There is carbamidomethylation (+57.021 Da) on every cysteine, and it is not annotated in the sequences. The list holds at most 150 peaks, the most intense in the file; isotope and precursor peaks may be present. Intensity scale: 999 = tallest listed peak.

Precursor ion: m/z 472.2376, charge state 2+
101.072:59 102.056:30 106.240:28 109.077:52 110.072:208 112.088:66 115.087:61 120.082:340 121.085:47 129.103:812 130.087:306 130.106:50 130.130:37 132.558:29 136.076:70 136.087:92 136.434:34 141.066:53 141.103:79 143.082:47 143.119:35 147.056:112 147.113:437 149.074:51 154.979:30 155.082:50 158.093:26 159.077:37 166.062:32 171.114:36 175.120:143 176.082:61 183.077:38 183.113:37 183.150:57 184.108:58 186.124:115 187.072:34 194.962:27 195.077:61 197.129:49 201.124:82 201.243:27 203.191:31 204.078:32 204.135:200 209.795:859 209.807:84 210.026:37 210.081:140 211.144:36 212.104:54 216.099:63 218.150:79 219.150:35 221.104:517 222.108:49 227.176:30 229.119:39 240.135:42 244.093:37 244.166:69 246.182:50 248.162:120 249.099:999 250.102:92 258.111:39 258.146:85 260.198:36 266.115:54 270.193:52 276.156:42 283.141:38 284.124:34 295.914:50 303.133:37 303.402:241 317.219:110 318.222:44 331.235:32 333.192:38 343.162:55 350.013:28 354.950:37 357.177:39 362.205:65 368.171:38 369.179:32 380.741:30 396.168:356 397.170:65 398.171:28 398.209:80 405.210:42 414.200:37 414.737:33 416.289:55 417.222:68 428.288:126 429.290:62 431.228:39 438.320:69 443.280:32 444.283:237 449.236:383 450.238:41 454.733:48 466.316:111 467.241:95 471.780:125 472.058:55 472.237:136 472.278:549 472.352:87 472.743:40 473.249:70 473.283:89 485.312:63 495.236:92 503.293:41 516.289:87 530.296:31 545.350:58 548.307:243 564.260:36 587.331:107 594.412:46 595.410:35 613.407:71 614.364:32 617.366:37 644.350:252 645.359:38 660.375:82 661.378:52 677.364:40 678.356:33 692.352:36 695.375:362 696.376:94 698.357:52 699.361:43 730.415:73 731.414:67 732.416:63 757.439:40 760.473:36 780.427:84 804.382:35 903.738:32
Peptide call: [Gln->pyro-Glu]-QHFVSNTK
Conf.: 0.99
Elemental formula: C42H62N12O13 | Monoisotopic mass: 942.4559 Da | Error: +5.0 ppm | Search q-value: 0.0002 | Neutral mass: 942.461 Da
Fragment matches: 101.072 = immonium Q | 110.072 = immonium H | 120.082 = immonium F | 121.085 = immonium F+i | 129.103 = y1-H2O | 130.087 = y1-NH3 | 130.106 = y1-H2O+i | 147.113 = y1 | 221.104 = a2 | 222.108 = a2+i | 248.162 = y2 | 249.099 = b2 | 250.102 = b2+i | 303.133 = internal SNT | 362.205 = y3 | 368.171 = a3 | 396.168 = b3 | 397.170 = b3+i | 398.171 = b3+2i | 431.228 = y4-H2O | 449.236 = y4 | 450.238 = y4+i | 467.241 = a4 | 472.237 = precursor^2 | 495.236 = b4 | 530.296 = y5-H2O | 548.307 = y5 | 564.260 = b5-H2O | 677.364 = y6-H2O | 695.375 = y6 | 696.376 = y6+i

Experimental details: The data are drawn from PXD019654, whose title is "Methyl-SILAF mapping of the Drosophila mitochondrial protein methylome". The sample material stems from Drosophila melanogaster. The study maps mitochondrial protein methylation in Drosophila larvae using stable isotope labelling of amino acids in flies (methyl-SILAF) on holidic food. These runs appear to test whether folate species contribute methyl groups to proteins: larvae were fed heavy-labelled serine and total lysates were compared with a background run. enzyme=trypsin. Method used for fragmentation: HCD.